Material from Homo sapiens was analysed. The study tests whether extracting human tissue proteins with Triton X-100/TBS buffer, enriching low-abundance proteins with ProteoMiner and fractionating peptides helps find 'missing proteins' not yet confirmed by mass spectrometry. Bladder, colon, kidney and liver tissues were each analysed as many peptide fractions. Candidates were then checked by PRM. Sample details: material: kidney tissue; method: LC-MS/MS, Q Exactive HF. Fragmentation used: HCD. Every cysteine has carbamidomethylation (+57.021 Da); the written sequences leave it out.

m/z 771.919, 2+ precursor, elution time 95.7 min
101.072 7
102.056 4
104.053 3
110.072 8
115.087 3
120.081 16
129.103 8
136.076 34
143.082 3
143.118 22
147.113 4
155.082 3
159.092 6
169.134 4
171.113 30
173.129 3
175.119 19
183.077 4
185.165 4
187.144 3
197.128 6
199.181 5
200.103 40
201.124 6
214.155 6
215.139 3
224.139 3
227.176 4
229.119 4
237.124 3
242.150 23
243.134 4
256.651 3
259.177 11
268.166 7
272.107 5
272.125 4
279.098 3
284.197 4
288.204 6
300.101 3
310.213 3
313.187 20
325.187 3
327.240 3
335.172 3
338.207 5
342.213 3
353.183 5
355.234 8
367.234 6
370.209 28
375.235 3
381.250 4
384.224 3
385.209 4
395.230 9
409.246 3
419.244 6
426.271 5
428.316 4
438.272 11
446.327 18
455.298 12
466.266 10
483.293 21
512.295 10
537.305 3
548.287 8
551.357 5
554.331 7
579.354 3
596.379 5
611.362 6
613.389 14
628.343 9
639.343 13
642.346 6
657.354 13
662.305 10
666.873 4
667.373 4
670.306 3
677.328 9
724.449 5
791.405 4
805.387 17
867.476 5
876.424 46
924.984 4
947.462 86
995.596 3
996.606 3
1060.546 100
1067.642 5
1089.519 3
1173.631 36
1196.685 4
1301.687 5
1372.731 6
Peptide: GIAQIIAAQEEMLR
ID confidence: 0.99
Molecular formula: C66H115N19O21S
Theoretical neutral mass: 1541.8236 Da
Matched intensity: 63%
Bonds covered: 12 of 13
Source protein: Talin-1 (TLN1, Q9Y490)
Ions assigned: 1060.546 = y9, 947.462 = y8, 876.424 = y7, 200.103 = int AQ, 1173.631 = y10, 171.113 = b2, 370.209 = b4, 242.150 = b3, 143.118 = a2, 483.293 = b5, 313.187 = int IAQ, 175.119 = y1, 805.387 = y6, 455.298 = a5, 466.266 = b5-NH3, 677.328 = y5, 548.287 = y4, 355.234 = int QII, 101.072 = Q immonium, 419.244 = y3, 642.346 = y11-H2O 2+, 1372.731 = y12, 214.155 = a3, 288.204 = y2, 199.181 = int II-CO, 596.379 = b6, 353.183 = b4-NH3, 426.271 = int IAQI, 1301.687 = y11, 227.176 = int II, 102.056 = E immonium, 342.213 = a4, 104.053 = M immonium, 384.224 = int IAAQ, 115.087 = int AA-CO, 579.354 = b6-NH3, 224.139 = b3-H2O, 143.082 = int AA